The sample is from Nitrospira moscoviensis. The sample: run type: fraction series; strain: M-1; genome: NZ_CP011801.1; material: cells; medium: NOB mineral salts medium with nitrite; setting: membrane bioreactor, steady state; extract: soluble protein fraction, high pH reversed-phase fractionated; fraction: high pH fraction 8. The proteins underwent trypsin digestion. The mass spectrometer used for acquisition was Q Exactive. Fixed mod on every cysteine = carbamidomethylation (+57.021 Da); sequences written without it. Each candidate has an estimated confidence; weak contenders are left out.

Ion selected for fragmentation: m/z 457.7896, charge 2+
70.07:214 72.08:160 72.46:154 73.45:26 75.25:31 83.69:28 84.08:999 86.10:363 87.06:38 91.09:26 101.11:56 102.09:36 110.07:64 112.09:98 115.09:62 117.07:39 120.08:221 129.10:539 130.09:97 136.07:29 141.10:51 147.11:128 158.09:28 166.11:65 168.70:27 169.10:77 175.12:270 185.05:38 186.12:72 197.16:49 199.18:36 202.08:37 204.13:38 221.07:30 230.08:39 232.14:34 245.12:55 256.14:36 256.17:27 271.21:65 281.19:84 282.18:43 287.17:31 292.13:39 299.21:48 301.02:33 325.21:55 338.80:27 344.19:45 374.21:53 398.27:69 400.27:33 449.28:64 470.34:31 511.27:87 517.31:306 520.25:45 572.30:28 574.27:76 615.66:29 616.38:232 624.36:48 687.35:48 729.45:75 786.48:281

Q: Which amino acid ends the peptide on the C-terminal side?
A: R, that is, arginine.

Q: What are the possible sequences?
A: KGIVGVVSR, high

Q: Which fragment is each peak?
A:
| m/z | ion |
|---|---|
| 72.08 | immonium V |
| 84.08 | immonium K-NH3 |
| 86.10 | immonium L/I |
| 101.11 | a1+ |
| 112.09 | immonium R-NH3 |
| 158.09 | y1-NH3+ |
| 169.10 | b2-NH3+ |
| 175.12 | y1+ |
| 186.12 | b2+ |
| 245.12 | y2-NH3+ |
| 256.17 | int(VGV) |
| 271.21 | a3+ |
| 281.19 | b3-H2O+ |
| 282.18 | b3-NH3+ |
| 299.21 | b3+ |
| 344.19 | y3-NH3+ |
| 398.27 | b4+ |
| 449.28 | parent-NH3++ |
| 517.31 | y5+ |
| 616.38 | y6+ |
| 729.45 | y7+ |
| 786.48 | y8+ |

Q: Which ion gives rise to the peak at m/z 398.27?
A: m/z 398.27 = b4+; the first 4 residues (KGIV), charge 1+.